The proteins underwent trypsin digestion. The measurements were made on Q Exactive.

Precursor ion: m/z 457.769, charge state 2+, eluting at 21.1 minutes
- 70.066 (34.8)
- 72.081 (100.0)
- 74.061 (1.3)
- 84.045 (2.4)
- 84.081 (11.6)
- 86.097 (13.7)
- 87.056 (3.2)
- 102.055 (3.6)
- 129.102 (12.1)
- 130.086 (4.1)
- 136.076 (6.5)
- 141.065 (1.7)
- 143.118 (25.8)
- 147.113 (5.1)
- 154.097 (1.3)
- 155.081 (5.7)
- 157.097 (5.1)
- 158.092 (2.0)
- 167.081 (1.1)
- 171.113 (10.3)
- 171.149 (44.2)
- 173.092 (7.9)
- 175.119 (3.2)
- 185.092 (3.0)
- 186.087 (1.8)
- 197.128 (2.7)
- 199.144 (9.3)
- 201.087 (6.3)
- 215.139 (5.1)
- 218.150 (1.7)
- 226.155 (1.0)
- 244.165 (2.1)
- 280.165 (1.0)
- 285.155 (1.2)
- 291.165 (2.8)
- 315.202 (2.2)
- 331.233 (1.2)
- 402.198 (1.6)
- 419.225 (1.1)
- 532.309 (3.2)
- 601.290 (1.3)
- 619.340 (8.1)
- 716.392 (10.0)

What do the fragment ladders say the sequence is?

The precursor ion (m/z 457.769, charge 2+) has a neutral mass of 913.523 Da.

y ladder (C-terminus first), start = water + proton (19.018):
y1 147.113: +128.095 = K
y3 291.165: +144.052 = maybe G + S; order not shown
y4 419.225: +128.060 = Q
y5 532.309: +113.084 = L/I
y6 619.340: +87.031 = S
y7 716.392: +97.052 = P
From the end of the y ladder to the whole peptide (MH+): 198.14 = a gap consistent with V + V

Result: <198.14>PSLQ<144.052>K, incomplete where a mass is shown. L = Leu or Ile.

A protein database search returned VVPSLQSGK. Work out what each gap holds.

VV accounts for the 198.14 gap (calc. 198.137).
SG accounts for the 144.052 gap (calc. 144.053).
The peptide's calculated mass is 913.523 Da.

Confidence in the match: 0.99
Assigned peaks: Imm-V (72.08); a2 (171.15); Imm-P (70.07); Imm-L/I (86.10); y1-H2O (129.10); Imm-K-NH3 (84.08); y7 (716.39); b2 (199.14); y6 (619.34); int PS-CO (157.10); y1 (147.11); y1-NH3 (130.09); y5 (532.31); int PS (185.09); y3 (291.17); int VP (197.13); Imm-Q-NH3 (84.05); y4-NH3 (402.20); y4 (419.23); int PS-H2O (167.08)